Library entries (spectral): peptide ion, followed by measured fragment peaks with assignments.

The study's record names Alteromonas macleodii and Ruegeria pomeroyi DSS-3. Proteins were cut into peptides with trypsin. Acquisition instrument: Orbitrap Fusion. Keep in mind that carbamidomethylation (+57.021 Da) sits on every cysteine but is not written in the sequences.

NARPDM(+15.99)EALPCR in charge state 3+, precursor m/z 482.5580
(157.10 12)
(157.13 6)
(158.09 19) [a2]
(159.08 19)
(166.06 11)
(169.13 5)
(173.06 5)
(175.12 57) [y1]
(185.13 5)
(186.09 11) [b2]
(187.14 5)
(201.12 13)
(213.09 12)
(216.60 10) [y3²⁺]
(217.08 5)
(226.12 15)
(229.12 5)
(231.10 17)
(241.11 6)
(246.16 6)
(252.08 10)
(262.15 5)
(269.11 21)
(274.19 10)
(276.17 19)
(288.20 5)
(324.66 15)
(335.15 5) [y2]
(342.19 6) [b3]
(368.19 5)
(371.68 11)
(372.17 6)
(388.23 6)
(404.22 10)
(415.17 11) [y3-NH3]
(415.70 14)
(432.20 100) [y3]
(432.26 6)
(440.26 11)
(506.26 5)
(511.30 17)
(545.29 32) [y4]
(554.27 17) [b5]
(563.29 11)
(564.30 13)
(588.34 6)
(605.29 24)
(610.37 6)
(616.32 15) [y5]
(634.29 11)
(634.81 5)
(648.31 30)
(692.34 19)
(693.34 31)
(701.31 5) [b6]
(705.32 5)
(706.33 19)
(719.36 5)
(805.40 11)
(806.40 19)
(830.36 14) [b7]
(901.39 10) [b8]
(902.38 6)
(1039.44 12)
Reliability: high

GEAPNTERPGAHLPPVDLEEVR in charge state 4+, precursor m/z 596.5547
(159.08 50) [a2]
(169.10 3) [int. AP]
(169.13 7) [int. PV-CO]
(175.12 11) [y1]
(187.07 78) [b2]
(197.13 4) [int. PV]
(201.12 4)
(212.10 6) [int. PN]
(258.11 10) [b3]
(266.19 3)
(274.19 27) [y2]
(294.18 5) [int. PPV]
(312.15 6) [int. PVD]
(390.87 3)
(403.23 10) [y3]
(409.21 20) [int. PPVD]
(432.21 3)
(466.74 25)
(472.23 3)
(478.76 17) [y8²⁺]
(480.74 35)
(502.26 11)
(516.25 22)
(518.27 3) [y9-H2O²⁺]
(523.28 11)
(527.28 100) [y9²⁺]
(532.27 17) [y4]
(537.28 19)
(558.80 7)
(572.80 11)
(585.80 4)
(609.28 3) [b12²⁺]
(621.32 3)
(645.36 22) [y5]
(660.35 4)
(709.37 3) [y19³⁺]
(731.39 3)
(733.38 4)
(741.38 4)
(743.37 4)
(760.38 29) [y6]
(780.38 7)
(823.41 9)
(828.44 3)
(829.44 3)
(840.43 4)
(859.46 10) [y7]
(863.42 3)
(894.44 6)
(932.47 3)
(956.51 38) [y8]
(960.46 10)
(976.49 3)
(1015.03 3) [y18²⁺]
(1015.52 4) [y18²⁺ 13C]
(1031.50 7)
(1036.54 3)
(1045.55 16)
(1053.56 59) [y9]
(1056.55 4)
(1073.55 21)
(1116.59 12)
(1144.58 16)
(1166.65 3) [y10]
Reliability: high

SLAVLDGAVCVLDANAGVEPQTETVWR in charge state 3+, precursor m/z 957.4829
(159.09 4) [W immonium]
(171.11 3) [int. AV]
(173.13 21) [a2]
(175.12 19) [y1]
(186.09 7) [int. AN]
(187.07 4) [int. DA]
(201.12 40) [b2]
(226.12 15) [int. PQ]
(228.13 3) [int. GAV]
(229.12 4) [int. LD]
(244.09 4) [int. DGA]
(272.16 66) [b3]
(276.07 7)
(337.15 4)
(343.16 4) [int. DGAV]
(343.23 14) [a4]
(353.22 8) [b4-H2O]
(357.18 4)
(361.20 16) [y2]
(371.23 34) [b4]
(460.27 4) [y3]
(484.31 11) [b5]
(488.22 9)
(499.75 6) [y8-H2O²⁺]
(500.25 7) [y8-NH3²⁺]
(508.76 19) [y8²⁺]
(561.32 13) [y4]
(591.31 3)
(690.35 8) [y5]
(704.38 3)
(715.34 9)
(787.45 7)
(791.40 19) [y6]
(826.44 15)
(901.42 3)
(902.42 8)
(919.45 7) [y7]
(931.90 4)
(938.95 9)
(939.47 5)
(939.96 15)
(940.91 13)
(999.51 3)
(1014.49 3)
(1016.52 100) [y8]
(1033.51 3)
(1085.56 4) [b11]
(1086.50 8)
(1112.55 3)
(1127.54 7) [y9-H2O]
(1145.56 59) [y9]
(1197.58 7)
(1198.62 4)
(1199.57 10)
(1200.59 4)
(1245.61 3)
(1301.65 39) [y11]
(1304.69 3)
(1309.66 4)
(1310.64 7)
(1372.68 8) [y12]
(1486.74 10) [y13]
(1558.77 4)
(1673.81 4)
Reliability: high

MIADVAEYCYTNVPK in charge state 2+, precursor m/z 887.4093
(171.11 2) [int. VA]
(172.12 21)
(175.12 5)
(187.07 6) [int. AD]
(187.11 4) [int. DV-CO]
(201.09 5) [int. AE]
(215.10 2) [int. DV]
(215.14 2)
(217.14 100) [a2]
(226.15 8) [y2-H2O]
(229.12 2)
(244.17 40) [y2]
(245.13 44) [b2]
(258.14 2)
(271.18 2)
(286.14 20) [int. ADV]
(299.18 2)
(300.16 15) [int. IAD]
(316.17 12) [b3]
(323.21 3)
(324.10 6) [int. YC]
(343.23 4) [y3]
(346.14 2) [int. AEY-H2O]
(357.18 6) [int. ADVA]
(360.10 2)
(364.15 2) [int. AEY]
(371.23 4)
(399.22 2) [int. IADV]
(401.28 4)
(407.14 2)
(415.18 2) [int. DVAE]
(417.18 9)
(431.20 26) [b4]
(440.25 2) [y4-NH3]
(457.28 5) [y4]
(478.23 2) [int. YTNV]
(486.22 3)
(488.22 3)
(502.27 4)
(530.27 2) [b5]
(539.19 2) [int. CYTN]
(558.33 9) [y5]
(578.24 2)
(613.37 23)
(621.23 2)
(638.25 9)
(702.25 2)
(721.39 7) [y6]
(801.32 8)
(881.41 8) [y7]
(902.33 2)
(912.36 2)
(930.36 3)
(984.39 5)
(1001.40 8)
(1044.48 18) [y8]
(1173.53 12) [y9]
(1227.52 4) [y10-NH3]
(1244.56 28) [y10]
(1343.62 6) [y11]
(1344.66 5)
(1458.64 8) [y12]
(1459.66 5)
(1529.70 10) [y13]
Reliability: high